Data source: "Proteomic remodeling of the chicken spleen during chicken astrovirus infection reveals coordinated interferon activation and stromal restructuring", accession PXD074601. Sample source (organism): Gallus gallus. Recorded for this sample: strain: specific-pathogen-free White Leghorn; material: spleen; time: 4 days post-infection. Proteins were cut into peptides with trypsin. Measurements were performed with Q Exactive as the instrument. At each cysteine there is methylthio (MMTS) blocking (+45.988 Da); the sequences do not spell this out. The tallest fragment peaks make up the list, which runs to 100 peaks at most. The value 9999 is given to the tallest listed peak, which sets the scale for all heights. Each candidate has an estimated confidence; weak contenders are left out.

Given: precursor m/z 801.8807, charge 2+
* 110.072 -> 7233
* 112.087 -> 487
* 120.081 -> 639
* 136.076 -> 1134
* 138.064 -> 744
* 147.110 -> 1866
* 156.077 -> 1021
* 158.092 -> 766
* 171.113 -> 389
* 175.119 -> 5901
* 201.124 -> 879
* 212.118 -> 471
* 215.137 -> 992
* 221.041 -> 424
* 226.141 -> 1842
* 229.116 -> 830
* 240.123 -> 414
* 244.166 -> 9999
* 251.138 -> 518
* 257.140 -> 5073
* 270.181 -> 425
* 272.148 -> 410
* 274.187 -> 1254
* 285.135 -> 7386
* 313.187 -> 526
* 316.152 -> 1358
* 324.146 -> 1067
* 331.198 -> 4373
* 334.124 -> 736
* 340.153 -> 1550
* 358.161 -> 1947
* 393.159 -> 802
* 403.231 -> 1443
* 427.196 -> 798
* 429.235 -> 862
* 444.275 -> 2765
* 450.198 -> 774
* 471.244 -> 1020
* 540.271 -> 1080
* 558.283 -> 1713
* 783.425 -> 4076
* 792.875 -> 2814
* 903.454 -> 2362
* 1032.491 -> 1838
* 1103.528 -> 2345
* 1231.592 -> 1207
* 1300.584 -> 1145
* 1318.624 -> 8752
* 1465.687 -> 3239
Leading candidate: HFSQAEGSQLDEVR [secure]
Modifications: none; Elemental formula: C67H103N21O25; Calculated mass: 1601.7434 Da; Matched intensity: 57%; Bond coverage: 9 of 13; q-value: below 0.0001; Neutral mass: 1601.747 Da
Ion assignments: 175.119 [y1], 274.187 [y2], 403.231 [y3], 903.454 [y8], 1032.491 [y9], 1103.528 [y10], 1231.592 [y11], 1318.624 [y12], 1465.687 [y13], 285.135 [b2], 158.092 [y1-NH3], 257.140 [a2], 792.875 [precursor-H2O(2+)], 201.124 [int. LD-CO], 229.116 [int. LD], 340.153 [int. LDE-H2O], 358.161 [int. LDE], 110.072 [H immonium], 112.087 [R-NH3 immonium], 120.081 [F immonium]